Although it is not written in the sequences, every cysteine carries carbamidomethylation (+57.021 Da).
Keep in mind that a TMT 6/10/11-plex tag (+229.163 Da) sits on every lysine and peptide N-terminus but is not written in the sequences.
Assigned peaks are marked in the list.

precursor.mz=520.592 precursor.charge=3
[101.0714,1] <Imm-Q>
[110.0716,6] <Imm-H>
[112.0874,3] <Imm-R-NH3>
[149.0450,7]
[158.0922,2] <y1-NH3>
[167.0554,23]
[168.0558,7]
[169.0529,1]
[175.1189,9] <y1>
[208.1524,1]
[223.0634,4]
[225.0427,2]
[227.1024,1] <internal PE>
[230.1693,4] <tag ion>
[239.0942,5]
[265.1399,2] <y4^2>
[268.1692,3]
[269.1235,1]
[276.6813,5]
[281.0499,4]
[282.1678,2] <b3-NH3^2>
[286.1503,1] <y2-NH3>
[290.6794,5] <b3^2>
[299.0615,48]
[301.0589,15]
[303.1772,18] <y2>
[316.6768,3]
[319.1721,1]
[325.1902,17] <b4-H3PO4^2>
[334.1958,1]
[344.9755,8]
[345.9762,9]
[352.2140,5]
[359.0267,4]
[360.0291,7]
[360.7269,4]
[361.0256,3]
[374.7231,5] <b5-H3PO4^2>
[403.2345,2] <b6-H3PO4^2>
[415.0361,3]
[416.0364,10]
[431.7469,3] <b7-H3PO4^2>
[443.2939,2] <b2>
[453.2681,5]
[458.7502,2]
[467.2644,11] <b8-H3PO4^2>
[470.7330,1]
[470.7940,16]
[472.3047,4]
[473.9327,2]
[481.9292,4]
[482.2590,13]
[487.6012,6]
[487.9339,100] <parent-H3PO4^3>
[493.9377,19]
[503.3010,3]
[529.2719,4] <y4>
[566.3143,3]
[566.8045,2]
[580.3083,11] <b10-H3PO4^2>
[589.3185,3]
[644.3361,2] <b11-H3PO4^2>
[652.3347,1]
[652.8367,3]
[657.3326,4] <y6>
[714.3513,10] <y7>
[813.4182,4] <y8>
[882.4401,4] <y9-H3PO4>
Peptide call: RGHS(ph)VGGAPEQR
Estimated confidence: almost certain, 99%
Competing matches: none
PTMs: phosphorylation on S4; Matched intensity: 46%; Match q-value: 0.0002; Source protein: Protein Atg16l2 (Atg16l2, Q6KAU8); Residues: 305-316; Organism: Mus musculus; Neutral mass: 1558.754 Da; Residues the ladder does not order: R1-G2, G7-A8, P9-E10

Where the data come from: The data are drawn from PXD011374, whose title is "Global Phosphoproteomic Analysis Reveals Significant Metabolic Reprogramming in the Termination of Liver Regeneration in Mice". Species sampled: Mus musculus. Protein digestion was performed with trypsin. These are HCD spectra acquired on Q Exactive Plus.